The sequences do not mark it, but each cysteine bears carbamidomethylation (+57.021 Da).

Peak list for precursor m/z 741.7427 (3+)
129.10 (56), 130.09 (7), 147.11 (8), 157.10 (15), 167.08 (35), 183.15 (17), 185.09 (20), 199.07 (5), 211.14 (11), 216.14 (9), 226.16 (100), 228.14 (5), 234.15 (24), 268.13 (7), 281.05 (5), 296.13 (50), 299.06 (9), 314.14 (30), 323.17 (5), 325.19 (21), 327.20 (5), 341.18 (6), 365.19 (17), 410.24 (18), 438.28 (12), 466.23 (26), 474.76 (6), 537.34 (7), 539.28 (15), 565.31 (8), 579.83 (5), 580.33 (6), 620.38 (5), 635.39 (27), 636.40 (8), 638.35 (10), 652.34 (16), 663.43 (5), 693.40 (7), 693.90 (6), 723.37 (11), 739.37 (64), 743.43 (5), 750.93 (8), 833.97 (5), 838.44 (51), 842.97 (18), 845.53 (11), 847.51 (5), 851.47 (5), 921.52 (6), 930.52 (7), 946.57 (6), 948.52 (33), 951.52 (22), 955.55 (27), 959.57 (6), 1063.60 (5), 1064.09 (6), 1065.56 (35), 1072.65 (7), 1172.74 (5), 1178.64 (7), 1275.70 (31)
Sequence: PSEPKPSPKPLNLVSSVTMSK [99%]
Precursor mass error: +3.7 ppm
Cleavages seen: 16 of 20
Source protein: Forkhead box protein P2 (FOXP2, O15409)
Residues: 413-433
Taxon: Homo sapiens
Assignments:
129.10: y1-H2O
130.09: y1-NH3
147.11: y1
157.10: a2
167.08: b2-H2O
183.15: int PL-CO
185.09: b2
211.14: int PL
216.14: y2-H2O
226.16: int PK
228.14: int LN
234.15: y2
296.13: b3-H2O
314.14: b3
325.19: int PLN
327.20: int NLV
365.19: y3
438.28: int PLNL
466.23: y4
474.76: b9(2+)
537.34: int PLNLV
539.28: b5
565.31: y5
579.83: b11(2+)
580.33: b11(2+) isotope
620.38: int PSPKPL
635.39: int PKPSPK
638.35: y12(2+)
652.34: y6
663.43: int PKPLNL
723.37: b7
739.37: y7
750.93: y14(2+)
833.97: y16-H2O(2+)
838.44: y8
842.97: y16(2+)
948.52: b9
951.52: y9
955.55: y18(2+)
1065.56: y10
1178.64: y11
1275.70: y12

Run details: The sample is from Homo sapiens. The digestion used trypsin. Fragmentation: HCD.